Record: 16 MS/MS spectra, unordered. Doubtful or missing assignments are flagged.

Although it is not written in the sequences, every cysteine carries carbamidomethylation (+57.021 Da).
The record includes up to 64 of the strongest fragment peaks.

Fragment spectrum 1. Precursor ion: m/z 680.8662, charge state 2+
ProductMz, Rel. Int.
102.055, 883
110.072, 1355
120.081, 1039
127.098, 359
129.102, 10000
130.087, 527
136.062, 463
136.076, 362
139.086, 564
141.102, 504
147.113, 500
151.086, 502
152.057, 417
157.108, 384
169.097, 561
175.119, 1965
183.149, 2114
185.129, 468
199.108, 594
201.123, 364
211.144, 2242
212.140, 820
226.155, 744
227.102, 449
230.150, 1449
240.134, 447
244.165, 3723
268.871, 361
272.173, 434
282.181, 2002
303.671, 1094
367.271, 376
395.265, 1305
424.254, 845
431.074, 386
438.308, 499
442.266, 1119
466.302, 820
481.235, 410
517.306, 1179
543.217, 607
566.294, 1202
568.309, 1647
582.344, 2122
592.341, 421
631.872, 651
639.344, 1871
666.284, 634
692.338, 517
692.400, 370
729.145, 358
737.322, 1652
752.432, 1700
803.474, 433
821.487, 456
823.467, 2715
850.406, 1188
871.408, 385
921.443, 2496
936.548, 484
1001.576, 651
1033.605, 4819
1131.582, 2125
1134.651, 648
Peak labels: 147.113 y1 +K, 244.165 y2 +P, 442.266 y4 +PT, 666.284 y6 +GS(ph), 737.322 y7 +A, 850.406 y8 +L, 921.443 y9 +A, 1131.582 y11 +PL, 566.294 y11++, 230.150 b2 +KT, 129.102 y1-H2O, 130.087 y1-NH3, 226.155 y2-H2O, 424.254 y4-H2O, 568.309 y6-H3PO4, 639.344 y7-H3PO4, 752.432 y8-H3PO4, 823.467 y9-H3PO4, 936.548 y10-H3PO4, 1033.605 y11-H3PO4, 517.306 y11-H3PO4++, 1134.651 y12-H3PO4, 212.140 b2-H2O, 821.487 b9-H3PO4, 631.872 precursor-H3PO4++, 183.149 PL-CO internal, 185.129 LA internal, 199.108 TP internal, 211.144 PL internal, 282.181 PLA internal, 395.265 PLAL internal, 466.302 PLALA internal
Leading candidate: KTPLALAGS(ph)PTPK (98%)
Explained intensity: 73%
Taxon: Homo sapiens
Measured neutral mass: 1359.718 Da

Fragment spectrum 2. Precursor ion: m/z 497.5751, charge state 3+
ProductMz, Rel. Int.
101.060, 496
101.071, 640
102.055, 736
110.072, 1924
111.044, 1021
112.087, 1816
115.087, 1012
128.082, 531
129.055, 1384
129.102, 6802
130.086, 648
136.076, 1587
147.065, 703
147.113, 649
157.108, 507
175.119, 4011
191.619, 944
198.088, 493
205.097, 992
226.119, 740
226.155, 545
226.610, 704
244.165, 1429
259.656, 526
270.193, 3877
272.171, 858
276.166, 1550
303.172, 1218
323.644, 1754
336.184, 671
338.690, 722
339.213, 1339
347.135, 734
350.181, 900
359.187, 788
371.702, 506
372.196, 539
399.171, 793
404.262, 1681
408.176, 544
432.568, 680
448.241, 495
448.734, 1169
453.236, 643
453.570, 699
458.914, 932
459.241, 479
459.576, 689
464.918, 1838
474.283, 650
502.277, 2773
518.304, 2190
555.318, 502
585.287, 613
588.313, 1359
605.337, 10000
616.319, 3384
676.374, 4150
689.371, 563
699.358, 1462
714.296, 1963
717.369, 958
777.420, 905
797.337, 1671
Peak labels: 175.119 y1 +R, 276.166 y2 +T, 404.262 y3 +K, 518.304 y4 +N, 259.656 y4++, 605.337 y5 +S, 303.172 y5++, 676.374 y6 +A, 338.690 y6++, 777.420 y7 +T, 270.193 b2 +RL, 714.296 b5 +S(ph)YN, 408.176 b6++ +T, 157.108 y1-H2O, 588.313 y5-NH3, 339.213 b3-H3PO4, 502.277 b4-H3PO4, 616.319 b5-H3PO4, 717.369 b6-H3PO4, 797.337 b6-H2O, 359.187 b6-H3PO4++, 399.171 b6-H2O++, 464.918 precursor-H3PO4+++, 112.087 imm. R-NH3, 136.076 imm. Y
Leading candidate: RLS(ph)YNTASNKTR (99%)
Explained intensity: 58%
Taxon: Homo sapiens
Measured neutral mass: 1489.703 Da

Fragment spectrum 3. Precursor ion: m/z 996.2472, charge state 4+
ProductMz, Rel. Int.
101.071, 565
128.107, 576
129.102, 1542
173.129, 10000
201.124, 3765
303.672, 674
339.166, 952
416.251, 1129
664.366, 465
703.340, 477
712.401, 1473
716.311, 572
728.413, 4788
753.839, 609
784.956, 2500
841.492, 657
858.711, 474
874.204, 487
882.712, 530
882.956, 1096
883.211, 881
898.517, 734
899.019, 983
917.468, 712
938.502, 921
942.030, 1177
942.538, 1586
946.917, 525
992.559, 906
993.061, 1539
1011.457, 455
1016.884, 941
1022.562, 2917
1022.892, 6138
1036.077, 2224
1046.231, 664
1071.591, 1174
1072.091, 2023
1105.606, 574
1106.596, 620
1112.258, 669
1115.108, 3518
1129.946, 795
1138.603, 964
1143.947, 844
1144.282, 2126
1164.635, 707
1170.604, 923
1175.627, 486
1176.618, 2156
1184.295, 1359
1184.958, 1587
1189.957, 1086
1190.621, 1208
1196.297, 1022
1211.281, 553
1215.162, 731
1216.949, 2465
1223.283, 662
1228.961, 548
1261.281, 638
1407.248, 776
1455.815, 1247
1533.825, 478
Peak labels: nothing assigned
Leading candidate: no reliable match
Measured neutral mass: 3980.960 Da

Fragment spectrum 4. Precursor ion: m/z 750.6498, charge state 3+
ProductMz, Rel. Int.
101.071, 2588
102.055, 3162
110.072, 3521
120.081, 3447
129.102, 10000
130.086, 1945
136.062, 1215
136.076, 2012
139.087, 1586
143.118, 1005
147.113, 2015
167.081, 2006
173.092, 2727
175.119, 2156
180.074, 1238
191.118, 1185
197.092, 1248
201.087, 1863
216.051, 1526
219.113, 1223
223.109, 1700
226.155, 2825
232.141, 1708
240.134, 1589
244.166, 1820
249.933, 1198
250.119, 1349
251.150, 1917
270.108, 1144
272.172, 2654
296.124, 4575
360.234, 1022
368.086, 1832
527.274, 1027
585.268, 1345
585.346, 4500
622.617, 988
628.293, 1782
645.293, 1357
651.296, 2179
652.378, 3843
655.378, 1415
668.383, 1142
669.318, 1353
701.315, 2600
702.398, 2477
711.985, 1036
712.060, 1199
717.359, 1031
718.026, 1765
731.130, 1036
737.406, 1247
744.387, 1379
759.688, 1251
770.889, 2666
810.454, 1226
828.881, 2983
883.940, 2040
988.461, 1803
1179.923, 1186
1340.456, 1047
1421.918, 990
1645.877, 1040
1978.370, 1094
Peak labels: nothing assigned
Leading candidate: none found
Measured neutral mass: 2248.928 Da

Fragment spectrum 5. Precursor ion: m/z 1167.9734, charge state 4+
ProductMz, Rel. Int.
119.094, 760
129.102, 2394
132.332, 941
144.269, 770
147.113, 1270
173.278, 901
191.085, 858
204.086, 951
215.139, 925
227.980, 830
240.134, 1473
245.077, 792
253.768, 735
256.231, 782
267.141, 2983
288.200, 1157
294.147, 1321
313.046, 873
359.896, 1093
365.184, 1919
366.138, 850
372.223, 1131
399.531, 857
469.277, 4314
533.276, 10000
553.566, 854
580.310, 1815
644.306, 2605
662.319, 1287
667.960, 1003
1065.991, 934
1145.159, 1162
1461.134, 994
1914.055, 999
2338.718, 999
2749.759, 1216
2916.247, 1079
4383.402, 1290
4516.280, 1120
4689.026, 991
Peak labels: nothing assigned
Leading candidate: unknown
Measured neutral mass: 4667.864 Da

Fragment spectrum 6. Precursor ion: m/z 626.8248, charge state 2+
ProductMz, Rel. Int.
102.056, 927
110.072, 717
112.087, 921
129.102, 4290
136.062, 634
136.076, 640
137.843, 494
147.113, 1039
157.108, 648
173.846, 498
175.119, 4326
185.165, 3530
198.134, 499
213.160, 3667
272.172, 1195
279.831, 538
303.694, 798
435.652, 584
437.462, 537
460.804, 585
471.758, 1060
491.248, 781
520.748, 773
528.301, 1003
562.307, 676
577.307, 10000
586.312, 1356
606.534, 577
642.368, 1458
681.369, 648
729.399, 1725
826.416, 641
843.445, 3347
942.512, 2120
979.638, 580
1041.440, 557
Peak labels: 175.119 y1 +R, 520.748 y9++, 577.307 y10++ +L, 213.160 b2 +VL, 157.108 y1-H2O, 642.368 y6-H3PO4, 729.399 y7-H3PO4, 843.445 y8-H3PO4, 942.512 y9-H3PO4, 471.758 y9-H3PO4++, 528.301 y10-H3PO4++, 185.165 a2, 112.087 imm. R-NH3
Leading candidate: VLVNSAS(ph)AQKR (85%); or VLVNS(ph)ASAQKR (10%)
The site of the modification is ambiguous.
Explained intensity: 64%
Taxon: Homo sapiens
Measured neutral mass: 1251.635 Da

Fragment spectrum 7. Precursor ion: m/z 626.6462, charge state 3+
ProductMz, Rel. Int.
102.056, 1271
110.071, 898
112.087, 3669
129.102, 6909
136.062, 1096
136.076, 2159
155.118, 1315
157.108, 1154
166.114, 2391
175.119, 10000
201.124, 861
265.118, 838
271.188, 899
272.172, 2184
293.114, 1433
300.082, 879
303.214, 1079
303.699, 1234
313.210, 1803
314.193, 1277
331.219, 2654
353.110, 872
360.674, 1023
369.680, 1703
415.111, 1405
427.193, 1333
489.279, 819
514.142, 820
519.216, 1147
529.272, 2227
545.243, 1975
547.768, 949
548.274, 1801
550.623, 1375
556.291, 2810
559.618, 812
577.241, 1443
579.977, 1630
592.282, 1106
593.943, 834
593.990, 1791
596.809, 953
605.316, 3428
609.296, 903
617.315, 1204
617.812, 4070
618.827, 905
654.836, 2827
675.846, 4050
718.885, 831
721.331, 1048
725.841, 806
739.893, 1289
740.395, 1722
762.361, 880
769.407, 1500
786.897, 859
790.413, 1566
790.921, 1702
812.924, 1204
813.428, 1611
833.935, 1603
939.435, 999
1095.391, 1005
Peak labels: 175.119 y1 +R, 331.219 y2 +R, 166.114 y2++, 201.124 b2 +IS, 157.108 y1-H2O, 313.210 y2-H2O, 314.193 y2-NH3, 618.827 y10-H3PO4++, 675.846 y11-H3PO4++, 739.893 y12-H3PO4++, 790.413 y13-H3PO4++, 833.935 y14-H3PO4++, 593.990 precursor-H3PO4+++, 102.056 imm. E, 112.087 imm. R-NH3, 740.395 y12-H3PO4++ isotope, 790.921 y13-H3PO4++ isotope
Leading candidate: ISTKNEEPVRS(ph)PERR (99%)
Explained intensity: 36%
Taxon: Homo sapiens
Measured neutral mass: 1876.917 Da

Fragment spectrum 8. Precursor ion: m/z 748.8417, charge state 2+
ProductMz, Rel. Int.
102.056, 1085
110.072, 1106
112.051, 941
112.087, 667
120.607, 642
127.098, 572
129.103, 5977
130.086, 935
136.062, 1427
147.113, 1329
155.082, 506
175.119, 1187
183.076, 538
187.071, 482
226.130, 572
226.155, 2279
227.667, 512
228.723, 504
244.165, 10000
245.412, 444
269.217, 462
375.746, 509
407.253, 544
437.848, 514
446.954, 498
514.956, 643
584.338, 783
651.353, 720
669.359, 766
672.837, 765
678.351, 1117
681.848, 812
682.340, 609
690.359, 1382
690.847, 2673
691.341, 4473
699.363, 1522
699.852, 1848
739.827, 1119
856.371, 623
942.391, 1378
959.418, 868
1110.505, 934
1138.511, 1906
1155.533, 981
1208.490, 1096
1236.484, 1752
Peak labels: nothing assigned
Leading candidate: no confident match
Measured neutral mass: 1495.669 Da

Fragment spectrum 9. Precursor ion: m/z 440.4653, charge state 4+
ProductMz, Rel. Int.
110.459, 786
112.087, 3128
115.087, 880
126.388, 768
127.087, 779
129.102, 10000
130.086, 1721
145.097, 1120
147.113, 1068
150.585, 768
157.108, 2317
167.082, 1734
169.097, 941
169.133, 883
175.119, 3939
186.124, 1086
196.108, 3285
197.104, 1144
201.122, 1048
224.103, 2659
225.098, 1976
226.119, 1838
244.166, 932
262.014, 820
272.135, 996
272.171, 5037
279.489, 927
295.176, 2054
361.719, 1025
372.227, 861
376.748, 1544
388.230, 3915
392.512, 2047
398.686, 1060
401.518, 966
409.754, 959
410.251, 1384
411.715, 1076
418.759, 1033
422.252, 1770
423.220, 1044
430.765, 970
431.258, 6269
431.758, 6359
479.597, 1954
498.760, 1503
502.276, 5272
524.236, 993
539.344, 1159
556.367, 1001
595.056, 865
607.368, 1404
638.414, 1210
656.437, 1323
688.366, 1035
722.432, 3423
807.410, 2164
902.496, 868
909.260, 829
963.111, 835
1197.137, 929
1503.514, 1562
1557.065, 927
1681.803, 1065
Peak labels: nothing assigned
Leading candidate: not identified
Measured neutral mass: 1757.832 Da

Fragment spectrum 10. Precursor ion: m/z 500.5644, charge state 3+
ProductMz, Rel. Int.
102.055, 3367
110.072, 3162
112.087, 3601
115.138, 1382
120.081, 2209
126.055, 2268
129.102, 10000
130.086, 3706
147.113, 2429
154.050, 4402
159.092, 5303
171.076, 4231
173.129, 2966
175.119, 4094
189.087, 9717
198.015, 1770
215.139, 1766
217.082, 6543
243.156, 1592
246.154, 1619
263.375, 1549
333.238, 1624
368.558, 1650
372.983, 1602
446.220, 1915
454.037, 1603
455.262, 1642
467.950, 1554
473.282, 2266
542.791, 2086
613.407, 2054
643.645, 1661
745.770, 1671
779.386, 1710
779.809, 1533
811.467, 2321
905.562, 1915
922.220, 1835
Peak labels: nothing assigned
Leading candidate: not identified
Measured neutral mass: 1498.671 Da

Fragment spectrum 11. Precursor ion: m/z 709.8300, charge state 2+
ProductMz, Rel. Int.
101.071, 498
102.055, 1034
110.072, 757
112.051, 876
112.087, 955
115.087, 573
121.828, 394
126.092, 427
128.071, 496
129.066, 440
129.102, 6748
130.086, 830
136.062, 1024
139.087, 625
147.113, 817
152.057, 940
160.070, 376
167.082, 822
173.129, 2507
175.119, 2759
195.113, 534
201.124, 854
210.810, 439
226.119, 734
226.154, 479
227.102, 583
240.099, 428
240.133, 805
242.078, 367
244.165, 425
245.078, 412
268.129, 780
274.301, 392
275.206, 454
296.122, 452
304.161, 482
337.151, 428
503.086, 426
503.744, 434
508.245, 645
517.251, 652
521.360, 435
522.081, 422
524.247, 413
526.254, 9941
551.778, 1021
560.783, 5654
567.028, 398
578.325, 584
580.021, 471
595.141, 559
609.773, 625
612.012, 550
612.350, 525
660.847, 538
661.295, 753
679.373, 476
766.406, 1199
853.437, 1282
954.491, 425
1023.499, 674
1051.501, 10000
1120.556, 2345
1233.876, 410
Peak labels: 175.119 y1 +R, 578.325 y5, 679.373 y6 +T, 766.406 y7 +S, 853.437 y8 +S, 954.491 y9 +T, 609.773 y11++ +PS(ph), 201.124 b2 +SL, 1023.499 y10-H3PO4, 1120.556 y11-H3PO4, 560.783 y11-H3PO4++, 173.129 a2, 660.847 precursor-H3PO4++, 112.087 imm. R-NH3
Leading candidate: SLPS(ph)TSSTSSTKR (90%); or SLPST(ph)SSTSSTKR (5%)
The site of the modification is ambiguous.
Explained intensity: 28%
Taxon: Homo sapiens
Measured neutral mass: 1417.645 Da

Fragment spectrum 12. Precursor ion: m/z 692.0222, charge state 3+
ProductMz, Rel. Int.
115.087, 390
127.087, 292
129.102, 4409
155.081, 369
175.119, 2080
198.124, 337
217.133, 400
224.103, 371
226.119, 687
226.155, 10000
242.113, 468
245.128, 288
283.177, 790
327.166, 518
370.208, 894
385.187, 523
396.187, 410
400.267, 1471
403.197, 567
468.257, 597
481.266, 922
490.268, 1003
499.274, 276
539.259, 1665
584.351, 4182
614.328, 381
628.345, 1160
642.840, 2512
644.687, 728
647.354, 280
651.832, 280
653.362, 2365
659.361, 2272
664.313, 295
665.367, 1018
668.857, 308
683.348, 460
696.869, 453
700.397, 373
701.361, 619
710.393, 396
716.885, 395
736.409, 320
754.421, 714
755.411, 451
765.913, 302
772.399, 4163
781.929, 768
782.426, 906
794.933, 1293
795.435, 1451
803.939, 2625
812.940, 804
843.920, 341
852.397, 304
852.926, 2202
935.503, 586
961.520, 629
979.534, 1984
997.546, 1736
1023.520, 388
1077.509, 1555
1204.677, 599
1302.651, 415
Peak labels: 175.119 y1 +R, 400.267 y3 +PK, 584.351 y5 +PS, 852.397 y7 +TS(ph), 1077.509 y9 +PQ, 539.259 y9++, 1302.651 y11 +PK, 651.832 y11++, 852.926 y15++, 242.113 b3 +SGP, 370.208 b4 +K, 614.328 b6 +PF, 701.361 b7 +S, 772.399 b8 +A, 997.546 b10 +PK, 499.274 b10++, 754.421 y7-H3PO4, 755.411 y14-H3PO4++, 803.939 y15-H3PO4++, 843.920 y15-H2O++, 224.103 b3-H2O, 683.348 b7-H2O, 979.534 b10-H2O, 490.268 b10-H2O++, 696.869 b14-H3PO4++, 659.361 precursor-H3PO4+++, 127.087 GP-CO internal, 155.081 GP internal, 198.124 PQ-CO internal, 217.133 PF-CO internal, 226.119 PQ internal, 226.155 PK internal, 245.128 PF internal, 283.177 GPK internal, 327.166 PQT internal, 403.197 PFSA internal, 628.345 PKPFSA internal
Leading candidate: SGPKPFSAPKPQTS(ph)PSPKR (95%)
Explained intensity: 67%
Taxon: Homo sapiens
Measured neutral mass: 2073.045 Da

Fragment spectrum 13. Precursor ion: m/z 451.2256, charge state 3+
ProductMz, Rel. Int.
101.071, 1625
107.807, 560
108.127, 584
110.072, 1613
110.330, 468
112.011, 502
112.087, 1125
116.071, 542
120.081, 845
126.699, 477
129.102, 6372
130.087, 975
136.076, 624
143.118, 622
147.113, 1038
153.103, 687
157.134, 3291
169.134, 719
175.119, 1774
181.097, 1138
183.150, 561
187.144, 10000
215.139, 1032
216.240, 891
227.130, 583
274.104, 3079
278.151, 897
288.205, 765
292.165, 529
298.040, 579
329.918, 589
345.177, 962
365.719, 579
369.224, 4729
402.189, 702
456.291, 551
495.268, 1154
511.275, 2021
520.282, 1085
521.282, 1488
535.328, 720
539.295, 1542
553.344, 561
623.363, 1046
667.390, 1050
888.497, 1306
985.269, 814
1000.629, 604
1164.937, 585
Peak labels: nothing assigned
Leading candidate: unidentified
Measured neutral mass: 1350.655 Da

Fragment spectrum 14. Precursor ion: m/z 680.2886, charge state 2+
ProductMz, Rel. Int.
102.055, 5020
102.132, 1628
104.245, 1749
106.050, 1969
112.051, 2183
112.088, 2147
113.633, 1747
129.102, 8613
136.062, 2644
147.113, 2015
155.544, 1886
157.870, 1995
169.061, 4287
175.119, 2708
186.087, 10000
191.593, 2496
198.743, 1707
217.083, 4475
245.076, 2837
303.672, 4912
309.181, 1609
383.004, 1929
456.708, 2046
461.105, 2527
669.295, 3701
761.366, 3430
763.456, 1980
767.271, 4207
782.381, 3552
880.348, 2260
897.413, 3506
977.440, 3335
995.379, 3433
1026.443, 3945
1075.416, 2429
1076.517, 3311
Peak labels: nothing assigned
Leading candidate: no reliable match
Measured neutral mass: 1358.563 Da

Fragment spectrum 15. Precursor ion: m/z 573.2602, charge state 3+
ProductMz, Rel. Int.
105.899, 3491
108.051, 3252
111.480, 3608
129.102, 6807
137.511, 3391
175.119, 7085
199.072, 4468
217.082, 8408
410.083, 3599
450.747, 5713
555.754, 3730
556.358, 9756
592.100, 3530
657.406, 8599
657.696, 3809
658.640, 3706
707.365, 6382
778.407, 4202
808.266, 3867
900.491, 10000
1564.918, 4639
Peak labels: nothing assigned
Leading candidate: no reliable match
Measured neutral mass: 1716.759 Da

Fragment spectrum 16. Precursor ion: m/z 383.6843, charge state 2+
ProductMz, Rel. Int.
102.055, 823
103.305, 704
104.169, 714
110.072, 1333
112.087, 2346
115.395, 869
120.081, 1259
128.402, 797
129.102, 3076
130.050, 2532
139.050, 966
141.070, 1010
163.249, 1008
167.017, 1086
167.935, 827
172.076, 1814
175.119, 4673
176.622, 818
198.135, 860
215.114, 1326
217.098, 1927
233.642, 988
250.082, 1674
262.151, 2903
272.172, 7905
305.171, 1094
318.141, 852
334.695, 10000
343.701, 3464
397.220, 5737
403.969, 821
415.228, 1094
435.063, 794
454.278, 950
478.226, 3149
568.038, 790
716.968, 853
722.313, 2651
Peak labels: nothing assigned
Leading candidate: not identified
Measured neutral mass: 765.354 Da

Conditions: The sample was taken from Homo sapiens. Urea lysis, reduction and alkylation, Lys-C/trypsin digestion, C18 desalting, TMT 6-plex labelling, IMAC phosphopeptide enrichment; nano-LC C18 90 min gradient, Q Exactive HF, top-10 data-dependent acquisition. Recorded on Q Exactive HF.